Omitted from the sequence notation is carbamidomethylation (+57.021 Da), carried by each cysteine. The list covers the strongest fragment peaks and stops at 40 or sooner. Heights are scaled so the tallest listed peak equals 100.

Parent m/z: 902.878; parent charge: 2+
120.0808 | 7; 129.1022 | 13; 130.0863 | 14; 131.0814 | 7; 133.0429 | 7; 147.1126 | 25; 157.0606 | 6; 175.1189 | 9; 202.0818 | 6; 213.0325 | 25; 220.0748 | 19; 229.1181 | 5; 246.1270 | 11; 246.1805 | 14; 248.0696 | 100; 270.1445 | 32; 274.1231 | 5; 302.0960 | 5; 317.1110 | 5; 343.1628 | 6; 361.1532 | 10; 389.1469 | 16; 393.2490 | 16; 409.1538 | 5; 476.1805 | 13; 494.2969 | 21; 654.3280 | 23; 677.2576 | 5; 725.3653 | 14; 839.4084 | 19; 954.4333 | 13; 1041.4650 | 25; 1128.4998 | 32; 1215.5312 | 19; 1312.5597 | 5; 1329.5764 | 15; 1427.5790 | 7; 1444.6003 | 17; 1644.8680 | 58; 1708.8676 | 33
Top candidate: SCLDNSSSDNACTFVK (0.99)
Modified residues: only the fixed ones
Matched intensity: 74%
Cleavages seen: 14 of 15
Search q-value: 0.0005
Observed mass: 1803.741 Da
Order taken from the database: S1-C2
Matched peaks:
120.0808 | 7 <Imm-F>; 129.1022 | 13 <y1-H2O>; 130.0863 | 14 <y1-NH3>; 131.0814 | 7 <?>; 133.0429 | 7 <Imm-C(cam)>; 147.1126 | 25 <y1>; 157.0606 | 6 <?>; 175.1189 | 9 <?>; 202.0818 | 6 <internal NS>; 213.0325 | 25 <?>; 220.0748 | 19 <a2>; 229.1181 | 5 <internal LD>; 246.1270 | 11 <internal CL-CO>; 246.1805 | 14 <y2>; 248.0696 | 100 <b2>; 270.1445 | 32 <?>; 274.1231 | 5 <internal CL>; 302.0960 | 5 <?>; 317.1110 | 5 <internal DNS>; 343.1628 | 6 <internal LDN>; 361.1532 | 10 <b3>; 389.1469 | 16 <internal CLD>; 393.2490 | 16 <y3>; 409.1538 | 5 <internal CTF>; 476.1805 | 13 <b4>; 494.2969 | 21 <y4>; 654.3280 | 23 <y5>; 677.2576 | 5 <b6>; 725.3653 | 14 <y6>; 839.4084 | 19 <y7>; 954.4333 | 13 <y8>; 1041.4650 | 25 <y9>; 1128.4998 | 32 <y10>; 1215.5312 | 19 <y11>; 1312.5597 | 5 <?>; 1329.5764 | 15 <y12>; 1427.5790 | 7 <y13-NH3>; 1444.6003 | 17 <y13>; 1644.8680 | 58 <?>; 1708.8676 | 33 <?>

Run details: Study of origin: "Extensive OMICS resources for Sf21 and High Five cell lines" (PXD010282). Organisms in this study: Spodoptera frugiperda and Trichoplusia ni. Sample details: strain: Sf21; material: cells; extract: tryptic peptides, high pH reversed-phase prefractionated; method: MaxQuant Andromeda peak list, HCD FTMS. Protease used: trypsin. Multiply charged fragments may be listed at their singly charged m/z, since the data were charge-deconvoluted.